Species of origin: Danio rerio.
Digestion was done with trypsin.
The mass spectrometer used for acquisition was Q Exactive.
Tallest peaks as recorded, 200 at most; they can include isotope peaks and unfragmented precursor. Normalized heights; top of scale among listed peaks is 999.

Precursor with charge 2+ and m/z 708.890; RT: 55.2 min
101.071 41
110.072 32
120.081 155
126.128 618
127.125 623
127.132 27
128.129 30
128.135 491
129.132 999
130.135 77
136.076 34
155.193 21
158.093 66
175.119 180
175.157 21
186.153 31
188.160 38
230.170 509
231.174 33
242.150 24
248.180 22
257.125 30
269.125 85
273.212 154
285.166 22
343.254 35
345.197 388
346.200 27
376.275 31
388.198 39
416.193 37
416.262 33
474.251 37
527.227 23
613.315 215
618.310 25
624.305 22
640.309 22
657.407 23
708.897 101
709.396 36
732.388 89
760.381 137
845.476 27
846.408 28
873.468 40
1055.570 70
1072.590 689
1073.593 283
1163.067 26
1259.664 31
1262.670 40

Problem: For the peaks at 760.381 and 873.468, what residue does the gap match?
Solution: Between the peaks lies a gap of 113.087, matching leucine or isoleucine (L/I), for which the residue mass is 113.084.

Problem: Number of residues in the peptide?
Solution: The peptide is 10 residues long.

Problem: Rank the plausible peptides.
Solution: (tmt)-DPGNFLQQLR, near certain

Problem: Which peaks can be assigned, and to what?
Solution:
* 129.132 = tag reporter
* 1072.590 = y(9)
* 127.125 = tag reporter
* 126.128 = tag reporter
* 230.170 = whole tag
* 128.135 = tag reporter
* 345.197 = b(1)
* 1073.593 = y(9) M+1
* 613.315 = b(4)
* 175.119 = y(1)
* 120.081 = imm F
* 760.381 = b(5)
* 708.897 = parent²⁺
* 732.388 = a(5)
* 269.125 = int PGN
* 130.135 = tag reporter
* 1055.570 = y(9)-NH3
* 158.093 = y(1)-NH3
* 101.071 = imm Q
* 873.468 = b(6)
* 416.193 = int PGNF
* 709.396 = parent²⁺ M+1
* 231.174 = whole tag M+1
* 416.262 = y(3)
* 128.129 = tag reporter
* 257.125 = int QQ
* 346.200 = b(1) M+1
* 127.132 = tag reporter
* 845.476 = a(6)
* 242.150 = int LQ
* 657.407 = y(5)